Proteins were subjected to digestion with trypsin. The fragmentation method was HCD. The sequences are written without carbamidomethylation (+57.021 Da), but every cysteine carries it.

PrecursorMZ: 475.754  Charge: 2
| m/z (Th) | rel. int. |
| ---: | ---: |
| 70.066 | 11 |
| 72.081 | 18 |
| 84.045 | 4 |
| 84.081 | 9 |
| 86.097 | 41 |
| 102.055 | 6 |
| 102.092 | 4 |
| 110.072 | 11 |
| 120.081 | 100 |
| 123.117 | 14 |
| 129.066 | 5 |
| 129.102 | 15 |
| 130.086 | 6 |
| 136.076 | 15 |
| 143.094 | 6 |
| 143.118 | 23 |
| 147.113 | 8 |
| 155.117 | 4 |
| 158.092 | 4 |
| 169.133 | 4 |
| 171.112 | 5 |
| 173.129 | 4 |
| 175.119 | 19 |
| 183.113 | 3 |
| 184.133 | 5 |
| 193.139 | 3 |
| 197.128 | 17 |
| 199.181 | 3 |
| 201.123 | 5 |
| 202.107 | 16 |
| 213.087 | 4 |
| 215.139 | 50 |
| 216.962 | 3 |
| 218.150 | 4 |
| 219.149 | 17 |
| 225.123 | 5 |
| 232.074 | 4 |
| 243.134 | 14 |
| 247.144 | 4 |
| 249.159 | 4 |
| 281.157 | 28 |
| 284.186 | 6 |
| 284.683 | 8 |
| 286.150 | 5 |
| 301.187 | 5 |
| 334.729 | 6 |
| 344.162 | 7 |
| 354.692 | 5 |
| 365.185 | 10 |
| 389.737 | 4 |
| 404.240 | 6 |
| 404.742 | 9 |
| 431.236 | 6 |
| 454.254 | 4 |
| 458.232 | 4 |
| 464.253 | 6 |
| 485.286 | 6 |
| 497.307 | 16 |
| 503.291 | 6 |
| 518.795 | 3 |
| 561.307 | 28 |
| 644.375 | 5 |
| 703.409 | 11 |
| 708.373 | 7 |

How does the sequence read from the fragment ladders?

The uncharged mass of the precursor at m/z 475.754 (2+) is 949.493 Da.

y-ion ladder, read starting at the C-terminus, from H2O plus a proton (19.018):
y1 147.113: +128.095 = K
y2 218.150: +71.037 = A
y3 365.185: +147.035 = M(+15.99)
y4 464.253: +99.068 = V
y5 561.307: +97.054 = P
y6 708.373: +147.066 = F
Intact peptide (MH+) less the final y ion: 242.13 = a gap that could be E + L/I, or K + N

These steps get as far as [242.13 Da]FPVM[+15.9949]AK, leaving the gaps open.

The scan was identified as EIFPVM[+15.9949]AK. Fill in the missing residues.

242.13 Da is EI, whose residues add up to 242.127.
Its calculated mass is 949.494 Da, and the precursor gives 949.493.

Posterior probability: 0.99
Marked peaks: 120.081 imm F; 215.139 a2; 86.097 imm L/I; 281.157 y5(2+); 561.307 y5; 72.081 imm V; 197.128 PV internal; 497.307 y5-CH4SO; 129.102 y1-H2O; 243.134 b2; 70.066 imm P; 365.185 y3; 84.081 imm K-NH3; 147.113 y1; 344.162 PVM[+15.9949] internal; 708.373 y6; 102.055 a1; 464.253 y4; 130.086 y1-NH3; 225.123 b2-H2O; 354.692 y6(2+); 644.375 y6-CH4SO; 201.123 y2-NH3; 301.187 y3-CH4SO; 84.045 imm E-H2O; 218.150 y2; 169.133 PV-CO internal; 249.159 y5-CH4SO(2+)